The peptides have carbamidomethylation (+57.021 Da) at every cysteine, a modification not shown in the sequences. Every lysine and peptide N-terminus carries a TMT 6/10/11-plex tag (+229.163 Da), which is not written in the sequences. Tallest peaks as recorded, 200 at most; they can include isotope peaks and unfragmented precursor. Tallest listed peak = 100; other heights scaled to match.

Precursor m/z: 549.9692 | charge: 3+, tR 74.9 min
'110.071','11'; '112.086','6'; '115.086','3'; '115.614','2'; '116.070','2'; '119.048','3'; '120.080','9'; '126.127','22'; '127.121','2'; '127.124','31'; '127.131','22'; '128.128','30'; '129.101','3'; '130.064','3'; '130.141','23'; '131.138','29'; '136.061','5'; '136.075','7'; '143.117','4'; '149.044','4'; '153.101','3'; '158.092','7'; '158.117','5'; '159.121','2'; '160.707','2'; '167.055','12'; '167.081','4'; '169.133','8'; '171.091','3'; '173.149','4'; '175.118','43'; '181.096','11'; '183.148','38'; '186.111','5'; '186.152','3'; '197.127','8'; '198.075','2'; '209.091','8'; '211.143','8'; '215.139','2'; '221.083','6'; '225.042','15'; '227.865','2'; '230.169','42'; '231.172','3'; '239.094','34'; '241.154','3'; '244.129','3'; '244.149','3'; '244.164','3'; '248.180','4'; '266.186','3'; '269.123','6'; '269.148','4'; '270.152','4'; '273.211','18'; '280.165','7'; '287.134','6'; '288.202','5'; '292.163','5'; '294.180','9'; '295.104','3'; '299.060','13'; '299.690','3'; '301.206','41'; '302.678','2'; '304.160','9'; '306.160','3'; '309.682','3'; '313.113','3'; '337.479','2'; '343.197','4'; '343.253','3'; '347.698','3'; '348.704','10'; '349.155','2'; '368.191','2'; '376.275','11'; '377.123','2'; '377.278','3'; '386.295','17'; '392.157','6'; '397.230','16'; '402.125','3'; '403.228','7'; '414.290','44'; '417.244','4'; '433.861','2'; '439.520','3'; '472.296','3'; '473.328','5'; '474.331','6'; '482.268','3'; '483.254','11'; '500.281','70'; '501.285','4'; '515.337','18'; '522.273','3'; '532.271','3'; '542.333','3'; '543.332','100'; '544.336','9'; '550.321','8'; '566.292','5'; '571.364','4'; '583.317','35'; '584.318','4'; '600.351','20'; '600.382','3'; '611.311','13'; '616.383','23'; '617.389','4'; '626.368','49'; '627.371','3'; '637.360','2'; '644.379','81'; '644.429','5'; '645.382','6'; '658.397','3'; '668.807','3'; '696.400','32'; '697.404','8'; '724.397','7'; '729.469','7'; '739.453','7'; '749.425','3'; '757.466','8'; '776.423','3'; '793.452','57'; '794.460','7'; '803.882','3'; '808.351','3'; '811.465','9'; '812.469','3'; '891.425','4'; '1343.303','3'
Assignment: ALETIPIT(ph)PVER, probability 0.99
Modifications: phosphorylation on T8
Bond coverage: 9 of 11
Protein match: Bridge-like lipid transfer protein family member 1 (BLTP1, Q2LD37)
Observed mass: 1646.886 Da
Residues the ladder does not order: P6-T8
Peaks accounted for: 112.086 is R-NH3 immonium, 126.127 is reporter ion, 127.121 is reporter ion, 127.124 is reporter ion, 127.131 is reporter ion, 128.128 is reporter ion, 130.141 is reporter ion, 131.138 is reporter ion, 158.092 is y(1)-NH3, 169.133 is int. PV-CO, 175.118 is y(1), 183.148 is int. IP-CO, 197.127 is int. PV, 211.143 is int. IP, 215.139 is int. TI, 230.169 is tag ion, 231.172 is tag ion isotope, 273.211 is a(1), 287.134 is y(2)-NH3, 292.163 is y(5)-H3PO4²⁺, 295.104 is int. IT(ph), 301.206 is b(1), 304.160 is y(2), 348.704 is y(6)-H3PO4²⁺, 386.295 is a(2), 392.157 is int. PIT(ph), 397.230 is y(7)-H3PO4²⁺, 403.228 is y(3), 414.290 is b(2), 482.268 is y(4)-H2O, 483.254 is y(4)-NH3, 500.281 is y(4), 501.285 is y(4) isotope, 515.337 is a(3), 543.332 is b(3), 544.336 is b(3) isotope, 583.317 is y(5)-H3PO4, 584.318 is y(5)-H3PO4 isotope, 616.383 is a(4), 617.389 is a(4) isotope, 626.368 is b(4)-H2O, 627.371 is b(4)-H2O isotope, 644.379 is b(4), 645.382 is b(4) isotope, 696.400 is y(6)-H3PO4, 697.404 is y(6)-H3PO4 isotope, 729.469 is a(5), 739.453 is b(5)-H2O, 757.466 is b(5), 793.452 is y(7)-H3PO4, 794.460 is y(7)-H3PO4 isotope, 891.425 is y(7)

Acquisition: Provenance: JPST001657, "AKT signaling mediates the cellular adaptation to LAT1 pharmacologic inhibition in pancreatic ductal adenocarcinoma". Species: Homo sapiens. Proteins were proteolysed with trypsin. Tandem mass spectra were obtained on Q Exactive.